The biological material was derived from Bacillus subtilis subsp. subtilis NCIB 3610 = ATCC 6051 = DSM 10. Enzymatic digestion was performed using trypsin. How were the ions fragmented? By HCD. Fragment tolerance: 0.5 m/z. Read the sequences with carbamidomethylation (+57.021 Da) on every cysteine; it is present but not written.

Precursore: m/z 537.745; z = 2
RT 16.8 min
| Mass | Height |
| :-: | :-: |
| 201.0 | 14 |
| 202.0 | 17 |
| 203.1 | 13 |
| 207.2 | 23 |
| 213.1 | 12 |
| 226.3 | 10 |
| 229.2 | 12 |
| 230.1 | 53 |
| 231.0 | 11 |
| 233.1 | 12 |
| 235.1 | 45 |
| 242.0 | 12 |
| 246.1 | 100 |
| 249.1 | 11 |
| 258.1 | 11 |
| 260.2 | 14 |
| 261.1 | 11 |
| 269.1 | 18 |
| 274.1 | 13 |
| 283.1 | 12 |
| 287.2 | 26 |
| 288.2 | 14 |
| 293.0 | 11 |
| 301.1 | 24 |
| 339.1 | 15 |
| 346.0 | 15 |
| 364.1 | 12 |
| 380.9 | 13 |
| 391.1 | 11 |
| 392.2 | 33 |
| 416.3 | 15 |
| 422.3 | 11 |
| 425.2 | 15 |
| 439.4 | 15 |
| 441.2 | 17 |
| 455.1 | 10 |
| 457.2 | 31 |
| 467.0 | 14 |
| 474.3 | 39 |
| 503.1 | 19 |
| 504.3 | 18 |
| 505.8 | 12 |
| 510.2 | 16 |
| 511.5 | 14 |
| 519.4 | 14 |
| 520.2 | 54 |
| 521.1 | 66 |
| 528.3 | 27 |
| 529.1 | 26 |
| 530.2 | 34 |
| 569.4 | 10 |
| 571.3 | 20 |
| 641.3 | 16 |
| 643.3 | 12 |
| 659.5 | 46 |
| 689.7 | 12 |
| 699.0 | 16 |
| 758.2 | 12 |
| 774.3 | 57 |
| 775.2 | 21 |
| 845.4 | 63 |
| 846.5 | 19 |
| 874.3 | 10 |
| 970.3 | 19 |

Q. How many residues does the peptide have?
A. Residues: 9.

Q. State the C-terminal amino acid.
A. Arginine, i.e. R.

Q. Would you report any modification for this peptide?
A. No, there is none to report.

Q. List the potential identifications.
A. NDADENQLR
Confidence: 99%

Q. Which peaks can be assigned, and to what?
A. {"a2": 202.0, "b2-NH3": 213.1, "b2": 230.1, "b3-H2O": 283.1, "b3": 301.1, "y3 or b4": 416.3, "y4": 530.2, "b6-H2O or y5-H2O": 641.3, "y5": 659.5, "y6": 774.3, "y6 iso1": 775.2, "y7": 845.4, "y7 iso1": 846.5}

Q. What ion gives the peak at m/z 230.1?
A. Peak m/z 230.1 -> b2: the first 2 residues (ND), charge 1+.

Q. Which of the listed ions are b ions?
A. b2 and b3.

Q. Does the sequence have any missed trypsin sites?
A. None present.